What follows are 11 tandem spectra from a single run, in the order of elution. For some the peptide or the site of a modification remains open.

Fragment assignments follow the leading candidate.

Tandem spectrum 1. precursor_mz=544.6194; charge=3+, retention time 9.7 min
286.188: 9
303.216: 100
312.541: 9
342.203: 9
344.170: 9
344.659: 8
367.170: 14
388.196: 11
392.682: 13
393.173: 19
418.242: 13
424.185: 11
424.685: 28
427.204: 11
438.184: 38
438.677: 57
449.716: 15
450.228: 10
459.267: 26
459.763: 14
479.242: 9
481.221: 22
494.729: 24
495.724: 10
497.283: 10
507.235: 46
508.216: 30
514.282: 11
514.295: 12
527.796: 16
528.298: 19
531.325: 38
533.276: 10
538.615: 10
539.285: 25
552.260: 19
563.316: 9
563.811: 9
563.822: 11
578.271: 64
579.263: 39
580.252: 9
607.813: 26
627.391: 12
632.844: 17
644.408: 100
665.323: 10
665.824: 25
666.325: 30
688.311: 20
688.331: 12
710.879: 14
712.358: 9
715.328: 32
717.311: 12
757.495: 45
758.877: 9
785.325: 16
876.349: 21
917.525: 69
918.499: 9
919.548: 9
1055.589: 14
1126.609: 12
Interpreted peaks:
286.188: y2-NH3
303.216: y2
342.203: internal LLD
418.242: y3
438.184: b8++
459.267: y7++
494.729: b9++
507.235: b5
514.295: y4-NH3
527.796: y8++
528.298: y8++ M+1
531.325: y4
538.615: parent-H2O+++
563.316: y9++
563.822: y9++ M+1
578.271: b6
607.813: b11++
627.391: y5-NH3
644.408: y5
665.323: b12++
710.879: y12++
715.328: b7
757.495: y6
917.525: y7
First choice: QT[Dehydrated]SAHAHC[Carbamidomethyl]ILLDKR
Conf.: 85%
Not ruled out: other 15%
Error: +0.1 ppm

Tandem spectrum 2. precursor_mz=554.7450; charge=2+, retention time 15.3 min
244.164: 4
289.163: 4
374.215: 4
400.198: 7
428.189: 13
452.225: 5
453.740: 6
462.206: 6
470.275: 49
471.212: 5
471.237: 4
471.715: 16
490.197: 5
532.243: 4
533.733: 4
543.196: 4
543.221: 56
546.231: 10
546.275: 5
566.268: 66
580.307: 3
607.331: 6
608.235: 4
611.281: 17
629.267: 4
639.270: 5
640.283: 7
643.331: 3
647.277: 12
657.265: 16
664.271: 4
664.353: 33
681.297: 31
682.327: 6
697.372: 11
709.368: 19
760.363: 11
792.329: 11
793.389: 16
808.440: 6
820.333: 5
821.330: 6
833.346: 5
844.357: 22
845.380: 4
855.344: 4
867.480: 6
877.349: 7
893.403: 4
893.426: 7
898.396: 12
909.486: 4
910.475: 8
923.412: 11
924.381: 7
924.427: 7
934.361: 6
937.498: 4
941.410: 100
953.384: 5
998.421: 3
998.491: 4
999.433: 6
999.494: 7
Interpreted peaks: no assignments
First choice: unassigned

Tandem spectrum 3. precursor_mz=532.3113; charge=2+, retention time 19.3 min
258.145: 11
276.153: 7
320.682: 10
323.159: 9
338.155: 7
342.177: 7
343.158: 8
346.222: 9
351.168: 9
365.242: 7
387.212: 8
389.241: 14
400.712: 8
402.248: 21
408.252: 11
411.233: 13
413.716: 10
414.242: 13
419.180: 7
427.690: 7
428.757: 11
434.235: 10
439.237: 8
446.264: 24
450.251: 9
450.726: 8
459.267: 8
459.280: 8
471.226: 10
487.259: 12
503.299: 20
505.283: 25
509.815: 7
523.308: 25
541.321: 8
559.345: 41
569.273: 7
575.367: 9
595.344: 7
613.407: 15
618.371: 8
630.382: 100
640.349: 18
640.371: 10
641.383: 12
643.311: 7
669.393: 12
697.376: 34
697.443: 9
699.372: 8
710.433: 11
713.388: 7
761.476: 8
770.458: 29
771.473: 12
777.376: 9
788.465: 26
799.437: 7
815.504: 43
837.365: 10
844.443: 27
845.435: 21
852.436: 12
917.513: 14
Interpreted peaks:
258.145: y2-H2O
276.153: y2
389.241: y3
408.252: y7++
434.235: b3
446.264: y4
450.251: b8-H2O++
459.267: b8++
487.259: b4-H2O
505.283: b4
523.308: parent-H2O++
559.345: y5
618.371: b5
630.382: y6
770.458: b7-H2O
788.465: b7
815.504: y7
917.513: b8
First choice: FTK[Carbamidomethyl]ALGLEK
Conf.: 90%
Error: +0.7 ppm

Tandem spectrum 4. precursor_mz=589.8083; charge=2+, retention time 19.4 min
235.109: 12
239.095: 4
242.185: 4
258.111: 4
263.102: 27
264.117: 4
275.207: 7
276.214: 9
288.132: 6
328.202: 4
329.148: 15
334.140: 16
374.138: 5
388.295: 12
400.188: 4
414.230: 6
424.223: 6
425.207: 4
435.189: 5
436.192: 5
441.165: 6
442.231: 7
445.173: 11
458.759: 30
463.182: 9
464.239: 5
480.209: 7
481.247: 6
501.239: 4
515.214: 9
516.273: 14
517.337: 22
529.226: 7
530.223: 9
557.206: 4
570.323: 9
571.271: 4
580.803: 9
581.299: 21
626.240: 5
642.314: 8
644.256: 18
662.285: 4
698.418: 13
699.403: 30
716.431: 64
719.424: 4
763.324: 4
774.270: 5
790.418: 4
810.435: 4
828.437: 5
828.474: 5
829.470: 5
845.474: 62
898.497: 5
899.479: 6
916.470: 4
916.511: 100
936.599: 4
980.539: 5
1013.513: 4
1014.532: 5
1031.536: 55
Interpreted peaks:
235.109: a2
242.185: internal IK
258.111: internal T[Formyl]Q
263.102: b2
275.207: y2
329.148: internal AT[Formyl]Q
334.140: b3
388.295: y3
414.230: y7-H2O++
435.189: a4
442.231: internal QAEI
445.173: b4-H2O
458.759: y8++
463.182: b4
516.273: y9++
517.337: y4
580.803: parent-H2O++
581.299: parent-NH3++
662.285: b6
698.418: y6-H2O
699.403: y6-NH3
716.431: y6
828.437: y7-NH3
845.474: y7
898.497: y8-H2O
899.479: y8-NH3
916.511: y8
1031.536: y9
First choice: FDAT[Formyl]QAEIKK
Conf.: 90%
Error: +3.5 ppm

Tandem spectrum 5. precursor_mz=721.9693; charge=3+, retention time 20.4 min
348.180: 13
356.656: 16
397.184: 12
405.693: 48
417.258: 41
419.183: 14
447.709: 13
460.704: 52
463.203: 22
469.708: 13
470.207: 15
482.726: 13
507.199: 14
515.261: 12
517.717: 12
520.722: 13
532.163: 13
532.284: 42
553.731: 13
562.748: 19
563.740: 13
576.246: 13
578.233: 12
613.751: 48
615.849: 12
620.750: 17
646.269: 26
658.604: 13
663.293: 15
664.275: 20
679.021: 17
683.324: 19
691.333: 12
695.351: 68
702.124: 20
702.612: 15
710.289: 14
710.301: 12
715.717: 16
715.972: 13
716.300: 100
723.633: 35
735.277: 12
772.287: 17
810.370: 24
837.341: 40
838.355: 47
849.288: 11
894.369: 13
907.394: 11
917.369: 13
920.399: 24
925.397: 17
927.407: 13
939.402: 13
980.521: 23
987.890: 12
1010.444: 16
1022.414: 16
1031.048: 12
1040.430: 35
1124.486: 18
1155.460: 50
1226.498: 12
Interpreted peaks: no assignments
First choice: no reliable match

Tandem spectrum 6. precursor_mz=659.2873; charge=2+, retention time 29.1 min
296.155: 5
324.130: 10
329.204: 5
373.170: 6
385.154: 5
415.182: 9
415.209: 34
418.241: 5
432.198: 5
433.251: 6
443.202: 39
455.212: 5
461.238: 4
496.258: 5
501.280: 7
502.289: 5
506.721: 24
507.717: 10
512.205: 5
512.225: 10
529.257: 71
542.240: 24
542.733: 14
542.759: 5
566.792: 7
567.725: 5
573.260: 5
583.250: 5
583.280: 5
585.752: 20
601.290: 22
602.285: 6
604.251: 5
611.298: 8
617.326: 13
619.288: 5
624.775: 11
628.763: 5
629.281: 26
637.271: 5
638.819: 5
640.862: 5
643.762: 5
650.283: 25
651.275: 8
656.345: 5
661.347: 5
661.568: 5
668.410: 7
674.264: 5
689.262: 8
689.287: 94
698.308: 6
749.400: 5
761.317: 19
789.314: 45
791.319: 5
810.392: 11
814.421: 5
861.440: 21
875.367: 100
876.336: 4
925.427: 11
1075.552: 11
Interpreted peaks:
415.182: y3-NH3
415.209: a4
432.198: y3
443.202: b4
506.721: y7++
512.225: y4-NH3
529.257: y4
542.240: y8++
585.752: y9++
601.290: a5
629.281: b5
650.283: parent-H2O++
689.287: y5
761.317: a6
789.314: b6
875.367: y6
First choice: FSAHWC[Carbamidomethyl]PPC[Carbamidomethyl]R
Conf.: 99%
Error: +4.4 ppm

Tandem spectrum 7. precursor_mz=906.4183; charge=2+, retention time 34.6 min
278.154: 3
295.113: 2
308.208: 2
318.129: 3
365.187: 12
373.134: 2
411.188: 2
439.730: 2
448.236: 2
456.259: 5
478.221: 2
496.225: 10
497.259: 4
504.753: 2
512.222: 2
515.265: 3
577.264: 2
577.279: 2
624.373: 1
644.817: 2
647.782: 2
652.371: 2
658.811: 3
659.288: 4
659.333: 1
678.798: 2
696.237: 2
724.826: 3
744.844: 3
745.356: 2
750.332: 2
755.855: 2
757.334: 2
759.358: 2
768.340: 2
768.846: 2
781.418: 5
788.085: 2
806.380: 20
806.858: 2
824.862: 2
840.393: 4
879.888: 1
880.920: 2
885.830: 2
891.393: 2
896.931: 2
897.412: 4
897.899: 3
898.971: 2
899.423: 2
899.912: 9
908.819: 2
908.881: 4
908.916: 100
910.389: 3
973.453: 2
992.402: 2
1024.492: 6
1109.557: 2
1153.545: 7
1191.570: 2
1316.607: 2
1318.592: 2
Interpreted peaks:
278.154: y2
365.187: y3
373.134: internal ENE
439.730: b8-NH3++
448.236: b8++
456.259: b4
478.221: y4-H2O
496.225: y4
577.279: b10++
652.371: b6
658.811: b11++
659.288: y5
678.798: y11++
781.418: b7
806.380: y13++
824.862: b14-NH3++
897.412: parent-H2O++
897.899: parent-NH3++
1024.492: b9
1153.545: b10
1316.607: b11
First choice: AEVRPVENEQ[Deamidated]YMSMK
Conf.: 98%
Error: -0.5 ppm

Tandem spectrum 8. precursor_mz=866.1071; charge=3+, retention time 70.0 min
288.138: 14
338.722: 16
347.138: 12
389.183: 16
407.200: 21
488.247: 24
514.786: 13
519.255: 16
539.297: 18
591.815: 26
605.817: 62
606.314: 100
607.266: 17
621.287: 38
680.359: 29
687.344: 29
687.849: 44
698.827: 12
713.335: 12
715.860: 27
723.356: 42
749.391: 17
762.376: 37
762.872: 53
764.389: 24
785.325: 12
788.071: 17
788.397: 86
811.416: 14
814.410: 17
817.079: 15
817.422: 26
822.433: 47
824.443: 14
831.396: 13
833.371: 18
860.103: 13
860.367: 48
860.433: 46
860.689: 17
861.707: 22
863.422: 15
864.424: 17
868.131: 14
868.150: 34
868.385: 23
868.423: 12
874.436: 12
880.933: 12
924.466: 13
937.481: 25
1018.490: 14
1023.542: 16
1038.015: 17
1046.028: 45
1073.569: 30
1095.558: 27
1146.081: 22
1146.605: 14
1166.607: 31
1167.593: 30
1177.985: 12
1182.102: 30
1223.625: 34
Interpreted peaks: no assignments
First choice: unknown

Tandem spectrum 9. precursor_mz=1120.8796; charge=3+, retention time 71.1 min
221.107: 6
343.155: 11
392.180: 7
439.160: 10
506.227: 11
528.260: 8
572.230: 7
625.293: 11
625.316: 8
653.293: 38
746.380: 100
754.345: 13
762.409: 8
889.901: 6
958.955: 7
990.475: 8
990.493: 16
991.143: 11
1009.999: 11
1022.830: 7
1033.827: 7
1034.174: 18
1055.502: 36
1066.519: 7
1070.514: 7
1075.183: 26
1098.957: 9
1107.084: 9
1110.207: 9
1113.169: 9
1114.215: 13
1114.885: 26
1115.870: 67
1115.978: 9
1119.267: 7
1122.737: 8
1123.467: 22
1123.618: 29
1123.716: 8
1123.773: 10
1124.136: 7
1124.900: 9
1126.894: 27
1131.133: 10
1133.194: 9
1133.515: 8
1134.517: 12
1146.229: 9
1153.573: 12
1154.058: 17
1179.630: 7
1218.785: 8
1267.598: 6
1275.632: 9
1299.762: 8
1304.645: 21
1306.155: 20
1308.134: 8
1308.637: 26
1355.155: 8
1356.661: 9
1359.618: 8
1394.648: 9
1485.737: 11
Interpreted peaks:
392.180: b3
506.227: b4
528.260: y10++
653.293: b5
746.380: y7
754.345: b6
762.409: y14++
990.493: y27+++
1055.502: y10
1066.519: y29+++
1114.885: parent-H2O+++
1153.573: b20++
1275.632: y23++
1308.134: b23++
1356.661: b24++
First choice: YVENFTGPNIMAMHTMLINKPPDPGTQSSR[Methyl]
Conf.: 35%
Not ruled out: other 65%

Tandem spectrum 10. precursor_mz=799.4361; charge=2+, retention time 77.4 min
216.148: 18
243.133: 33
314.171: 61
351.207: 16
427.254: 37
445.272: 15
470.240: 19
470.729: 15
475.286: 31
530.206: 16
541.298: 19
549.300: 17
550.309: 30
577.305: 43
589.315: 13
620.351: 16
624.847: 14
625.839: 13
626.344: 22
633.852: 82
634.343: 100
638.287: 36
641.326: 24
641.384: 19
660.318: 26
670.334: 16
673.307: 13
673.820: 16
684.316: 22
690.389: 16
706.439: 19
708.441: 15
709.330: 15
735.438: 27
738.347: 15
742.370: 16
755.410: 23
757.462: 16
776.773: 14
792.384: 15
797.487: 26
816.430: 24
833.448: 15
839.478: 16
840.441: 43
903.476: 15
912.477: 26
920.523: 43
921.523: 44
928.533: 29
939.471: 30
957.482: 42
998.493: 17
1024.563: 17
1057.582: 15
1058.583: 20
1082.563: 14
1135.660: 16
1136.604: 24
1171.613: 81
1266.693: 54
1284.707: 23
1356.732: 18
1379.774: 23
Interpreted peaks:
243.133: b2
314.171: b3
427.254: b4
445.272: y4
470.240: b8-H2O++
470.729: b8-NH3++
541.298: b5
577.305: b10++
624.847: b11-H2O++
633.852: b11++
634.343: y11-NH3++
641.384: y6
670.334: b6
690.389: b12++
797.487: y7
928.533: y8
939.471: b8-H2O
957.482: b8
1057.582: y9
1171.613: y10
1266.693: b11
1284.707: y11
1379.774: b12
First choice: ELALNEMRPVLIEA
Conf.: 99%
Error: +2.0 ppm

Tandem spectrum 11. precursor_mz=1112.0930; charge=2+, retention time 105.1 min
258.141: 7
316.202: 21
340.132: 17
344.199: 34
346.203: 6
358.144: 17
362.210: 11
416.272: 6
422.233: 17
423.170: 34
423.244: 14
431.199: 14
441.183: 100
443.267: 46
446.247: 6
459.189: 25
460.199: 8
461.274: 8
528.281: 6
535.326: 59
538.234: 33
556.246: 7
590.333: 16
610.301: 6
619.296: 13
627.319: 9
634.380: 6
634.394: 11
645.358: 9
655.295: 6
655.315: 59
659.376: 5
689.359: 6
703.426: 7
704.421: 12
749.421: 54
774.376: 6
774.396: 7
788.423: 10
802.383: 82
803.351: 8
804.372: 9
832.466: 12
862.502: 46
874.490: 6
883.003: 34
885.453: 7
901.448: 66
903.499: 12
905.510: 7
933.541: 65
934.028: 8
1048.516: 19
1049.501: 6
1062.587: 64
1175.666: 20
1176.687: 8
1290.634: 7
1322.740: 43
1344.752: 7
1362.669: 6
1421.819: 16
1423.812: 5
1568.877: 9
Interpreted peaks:
258.141: y2-NH3
340.132: b3-H2O
344.199: internal PVF
358.144: b3
431.199: a4
441.183: b4-H2O
443.267: internal PVFV
459.189: b4
535.326: y4
538.234: b5-H2O
556.246: b5
590.333: internal PVFVF
627.319: a6
634.394: y5
655.315: b6
749.421: y6
802.383: b7
862.502: y7
874.490: y15-NH3++
883.003: y15++
901.448: b8
933.541: y8
1048.516: b9
1062.587: y9
1175.666: y10
1290.634: b11
1322.740: y11
1421.819: y12
1568.877: y13
First choice: C[Pyro-carbamidomethyl]ITTPVFVFLEAIDVLFQK
Conf.: 70%
Not ruled out: other 30%

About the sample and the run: The analysed material came from Adineta vaga. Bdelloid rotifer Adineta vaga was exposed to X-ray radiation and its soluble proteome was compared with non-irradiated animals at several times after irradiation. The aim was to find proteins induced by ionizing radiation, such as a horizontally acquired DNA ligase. Proteins were proteolysed with trypsin. Measurements were performed with timsTOF Pro as the instrument.